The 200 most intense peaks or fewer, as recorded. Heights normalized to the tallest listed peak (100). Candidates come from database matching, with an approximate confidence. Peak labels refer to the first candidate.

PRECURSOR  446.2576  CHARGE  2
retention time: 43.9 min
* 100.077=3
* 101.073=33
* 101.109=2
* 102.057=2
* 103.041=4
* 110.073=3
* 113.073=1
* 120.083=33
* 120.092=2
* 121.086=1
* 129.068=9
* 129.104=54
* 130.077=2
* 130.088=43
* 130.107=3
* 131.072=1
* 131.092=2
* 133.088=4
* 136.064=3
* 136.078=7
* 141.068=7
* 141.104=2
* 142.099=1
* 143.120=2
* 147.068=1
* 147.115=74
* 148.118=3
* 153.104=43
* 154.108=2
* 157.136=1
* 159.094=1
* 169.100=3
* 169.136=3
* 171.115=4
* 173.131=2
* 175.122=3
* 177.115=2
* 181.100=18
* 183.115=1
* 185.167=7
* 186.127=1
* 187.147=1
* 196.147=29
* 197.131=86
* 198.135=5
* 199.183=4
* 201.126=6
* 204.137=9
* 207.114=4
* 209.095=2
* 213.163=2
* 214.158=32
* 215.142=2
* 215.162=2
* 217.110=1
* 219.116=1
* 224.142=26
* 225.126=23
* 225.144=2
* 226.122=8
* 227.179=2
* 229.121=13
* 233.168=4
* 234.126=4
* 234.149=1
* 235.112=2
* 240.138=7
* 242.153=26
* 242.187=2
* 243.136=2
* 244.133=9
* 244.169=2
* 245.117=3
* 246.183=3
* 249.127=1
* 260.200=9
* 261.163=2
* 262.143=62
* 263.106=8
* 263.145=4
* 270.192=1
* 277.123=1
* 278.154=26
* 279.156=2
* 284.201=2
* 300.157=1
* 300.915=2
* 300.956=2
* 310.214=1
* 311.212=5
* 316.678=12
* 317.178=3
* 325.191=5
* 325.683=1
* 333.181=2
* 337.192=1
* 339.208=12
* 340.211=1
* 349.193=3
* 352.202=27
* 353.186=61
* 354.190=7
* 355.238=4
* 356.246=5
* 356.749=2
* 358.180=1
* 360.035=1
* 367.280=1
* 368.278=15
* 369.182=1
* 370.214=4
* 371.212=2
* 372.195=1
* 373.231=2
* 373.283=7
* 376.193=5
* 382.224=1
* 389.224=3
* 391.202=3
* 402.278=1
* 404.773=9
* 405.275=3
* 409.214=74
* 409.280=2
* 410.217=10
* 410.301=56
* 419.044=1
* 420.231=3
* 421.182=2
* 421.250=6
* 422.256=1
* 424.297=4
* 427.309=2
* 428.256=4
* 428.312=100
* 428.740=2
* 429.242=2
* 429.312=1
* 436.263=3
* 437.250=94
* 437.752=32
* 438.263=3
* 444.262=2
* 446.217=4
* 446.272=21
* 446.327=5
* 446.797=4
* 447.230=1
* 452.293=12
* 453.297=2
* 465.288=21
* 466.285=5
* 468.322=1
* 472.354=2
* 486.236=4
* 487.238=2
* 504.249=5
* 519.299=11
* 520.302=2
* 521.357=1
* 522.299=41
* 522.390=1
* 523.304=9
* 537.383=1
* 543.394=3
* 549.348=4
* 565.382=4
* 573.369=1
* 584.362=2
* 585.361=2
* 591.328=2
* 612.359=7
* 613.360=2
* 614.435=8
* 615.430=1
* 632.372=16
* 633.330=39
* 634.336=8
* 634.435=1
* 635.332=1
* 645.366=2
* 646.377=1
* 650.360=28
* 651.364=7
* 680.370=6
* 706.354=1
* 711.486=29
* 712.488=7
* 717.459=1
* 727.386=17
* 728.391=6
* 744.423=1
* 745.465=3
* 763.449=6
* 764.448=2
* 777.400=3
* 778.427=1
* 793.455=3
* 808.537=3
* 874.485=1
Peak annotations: y1 147.115 | y2 262.143 | y3 409.214 | y4 522.299 | y5 650.360 | y5 2+ 325.683 | y6 763.449 | y6 2+ 382.224 | b2 242.153 | b3 370.214 | y1-H2O 129.104 | y1-NH3 130.088 | y2-H2O 244.133 | y2-NH3 245.117 | y3-H2O 391.202 | y5-NH3 633.330 | y5-H2O 2+ 316.678 | b2-H2O 224.142 | b2-NH3 225.126 | b3-H2O 352.202 | b3-NH3 353.186 | b4-H2O 465.288 | b5-H2O 612.359 | b6-H2O 727.386 | a1 101.073 | a2 214.158 | precursor-H2O 2+ 437.250 | int IF-CO 233.168 | int FD-CO 235.112 | int IF 261.163 | int FD 263.106 | int LQI 355.238 | int IFD 376.193 | int QIF 389.224 | int QIFD 504.249 | imm(K) 101.109 | imm(F) 120.083 | imm(F) isotope 121.086 | y1-H2O isotope 130.107 | y1-NH3 isotope 131.092 | y1 isotope 148.118 | a2 isotope 215.162 | b2-H2O isotope 225.144 | y2 isotope 263.145 | y5-H2O 2+ isotope 317.178 | b3-NH3 isotope 354.190 | y3 isotope 410.217 | precursor-H2O 2+ isotope 437.752 | y4 isotope 523.304 | b5-H2O isotope 613.360 | y5-NH3 isotope 634.336 | y5 isotope 651.364 | b6-H2O isotope 728.391 | y6 isotope 764.448
Interpretation: QLQIFDK [99%]
Chemical formula: C41H66N10O12
Monoisotopic mass: 890.4862 Da
Explained intensity: 54%
Backbone bonds with an ion: 6 of 6
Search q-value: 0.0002
Protein match: Cell division protein FtsA (ftsA, A0AAW9K7F0)
Precursor neutral mass: 890.501 Da
Stretches of unproven order: none

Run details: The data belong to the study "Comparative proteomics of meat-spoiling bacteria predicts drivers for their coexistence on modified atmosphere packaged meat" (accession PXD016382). Sample details: material: bacterial cells; medium: meat simulation medium; time: exponential growth phase. The peptides result from digestion with trypsin. MS/MS on Q Exactive HF-X, fragmentation by HCD.